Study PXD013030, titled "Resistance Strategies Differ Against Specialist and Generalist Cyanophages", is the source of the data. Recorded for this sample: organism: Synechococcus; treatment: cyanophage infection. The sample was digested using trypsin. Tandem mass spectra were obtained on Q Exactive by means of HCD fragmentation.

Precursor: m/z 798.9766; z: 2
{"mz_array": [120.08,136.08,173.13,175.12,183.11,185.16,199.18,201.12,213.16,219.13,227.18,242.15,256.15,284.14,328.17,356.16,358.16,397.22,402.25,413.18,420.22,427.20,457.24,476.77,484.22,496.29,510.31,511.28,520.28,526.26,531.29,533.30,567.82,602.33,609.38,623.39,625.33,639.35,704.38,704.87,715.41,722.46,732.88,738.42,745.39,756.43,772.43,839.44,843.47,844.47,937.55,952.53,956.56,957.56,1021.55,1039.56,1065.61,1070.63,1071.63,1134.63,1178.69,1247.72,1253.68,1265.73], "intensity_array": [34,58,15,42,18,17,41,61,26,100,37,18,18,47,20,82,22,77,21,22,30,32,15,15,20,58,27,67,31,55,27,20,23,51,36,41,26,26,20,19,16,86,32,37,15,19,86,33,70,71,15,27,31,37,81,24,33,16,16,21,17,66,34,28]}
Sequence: LLPWLVGGTGALSIVT
Assignment confidence: 99%
Chemical formula: C76H125N17O20
Share of listed intensity explained: 30%
Bonds covered: 9 of 15
Measured neutral mass: 1595.939 Da
Peaks accounted for: y2 (219.13) | b2 (227.18) | b4 (510.31) | b5 (623.39) | b6 (722.46) | b9 (937.55) | b11 (1065.61) | b12 (1178.69) | b13 (1265.73) | y2-H2O (201.12) | b13-H2O (1247.72) | a2 (199.18) | internal GAL (242.15) | internal LPW (397.22) | internal PWLV (496.29)